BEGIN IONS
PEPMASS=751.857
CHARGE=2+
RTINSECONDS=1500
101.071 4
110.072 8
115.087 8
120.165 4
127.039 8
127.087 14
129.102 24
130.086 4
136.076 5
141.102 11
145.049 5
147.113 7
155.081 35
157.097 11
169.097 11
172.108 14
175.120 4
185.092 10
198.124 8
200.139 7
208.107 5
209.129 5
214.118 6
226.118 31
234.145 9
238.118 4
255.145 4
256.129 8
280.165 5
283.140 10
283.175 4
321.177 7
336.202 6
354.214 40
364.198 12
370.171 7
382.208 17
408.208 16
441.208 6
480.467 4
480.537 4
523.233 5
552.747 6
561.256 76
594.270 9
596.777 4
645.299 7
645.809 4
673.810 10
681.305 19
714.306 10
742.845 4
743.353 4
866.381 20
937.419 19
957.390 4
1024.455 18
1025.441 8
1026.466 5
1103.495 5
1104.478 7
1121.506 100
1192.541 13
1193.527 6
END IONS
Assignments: 127.087 = internal-GP-CO, 129.102 = a_2, 130.086 = y_1-NH3, 141.102 = internal-PA-CO, 147.113 = y_1, 155.081 = internal-GP, 157.097 = b_2, 169.097 = internal-PA, 185.092 = internal-PS, 214.118 = b_3, 226.118 = internal-GPA, 234.145 = y_2, 238.118 = internal-APS-H2O, 256.129 = internal-APS, 321.177 = y_3, 354.214 = a_5, 364.198 = b_5-H2O, 370.171 = internal-PSAN, 382.208 = b_5, 408.208 = y_4, 441.208 = internal-PSANA, 523.233 = y_5, 552.747 = y_12-NH3^2, 561.256 = y_12^2, 594.270 = y_6, 596.777 = y_13^2, 645.299 = y_14^2, 673.810 = y_15^2, 681.305 = y_7, 742.845 = p-H2O^2, 743.353 = p-NH3^2, 866.381 = y_9, 937.419 = y_10, 1024.455 = y_11, 1103.495 = y_12-H2O, 1104.478 = y_12-NH3, 1121.506 = y_12, 1192.541 = y_13
Match: GVGPAPSANASADSSSK (high, 99%)
Elemental formula: C60H99N19O26
Explained intensity: 80%
Protein: Ataxin-2 homolog (Atx2, Q8SWR8)
Residues: 382-398
Order not shown by the fragments: G1-V2, N9-A10

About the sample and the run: Taxonomy: Drosophila melanogaster. The protease used was trypsin. Acquisition details: instrument Q Exactive, fragmentation HCD.